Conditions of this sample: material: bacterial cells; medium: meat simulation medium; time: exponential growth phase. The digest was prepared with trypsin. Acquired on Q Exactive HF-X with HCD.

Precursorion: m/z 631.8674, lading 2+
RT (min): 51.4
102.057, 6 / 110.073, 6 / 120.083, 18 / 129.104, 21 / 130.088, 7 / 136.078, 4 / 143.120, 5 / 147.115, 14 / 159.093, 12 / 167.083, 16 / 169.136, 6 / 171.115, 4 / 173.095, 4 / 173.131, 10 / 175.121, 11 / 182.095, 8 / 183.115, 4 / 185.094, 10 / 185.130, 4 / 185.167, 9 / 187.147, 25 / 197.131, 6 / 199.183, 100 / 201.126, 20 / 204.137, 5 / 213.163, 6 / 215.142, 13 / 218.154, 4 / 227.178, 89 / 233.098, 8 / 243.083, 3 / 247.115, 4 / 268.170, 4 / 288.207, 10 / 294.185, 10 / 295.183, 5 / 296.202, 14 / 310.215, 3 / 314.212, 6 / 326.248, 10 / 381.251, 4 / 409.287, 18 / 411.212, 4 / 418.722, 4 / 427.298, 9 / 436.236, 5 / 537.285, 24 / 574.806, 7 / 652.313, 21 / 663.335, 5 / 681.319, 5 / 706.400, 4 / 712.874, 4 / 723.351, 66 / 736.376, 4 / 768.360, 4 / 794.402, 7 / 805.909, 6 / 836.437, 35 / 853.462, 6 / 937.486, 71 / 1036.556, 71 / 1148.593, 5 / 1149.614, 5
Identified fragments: 175.121 (y1 +R) | 537.285 (y4 +QSF) | 652.313 (y5 +D) | 723.351 (y6 +A) | 836.437 (y7 +I) | 418.722 (y7(2+)) | 937.486 (y8 +T) | 1036.556 (y9 +V) | 227.178 (b2 +LI) | 326.248 (b3 +V) | 427.298 (b4 +T) | 409.287 (b4-H2O) | 199.183 (a2) | 173.131 (internal-VT-CO) | 183.115 (internal-VT-H2O) | 185.130 (internal-IA) | 185.167 (internal-IV-CO) | 187.147 (internal-TI-CO) | 197.131 (internal-TI-H2O) | 201.126 (internal-VT) | 213.163 (internal-IV) | 215.142 (internal-TI) | 296.202 (internal-IVT-H2O) | 314.212 (internal-IVT) | 120.083 (immonium F)
Putative peptide: LIVTIADQSFR (99%)
Mods: none | Formula: C57H95N15O17 | Explained intensity: 72% | Cleavages seen: 7 of 10 | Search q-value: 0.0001 | Precursor neutral mass: 1261.720 Da | Residues the ladder does not order: Q8-F10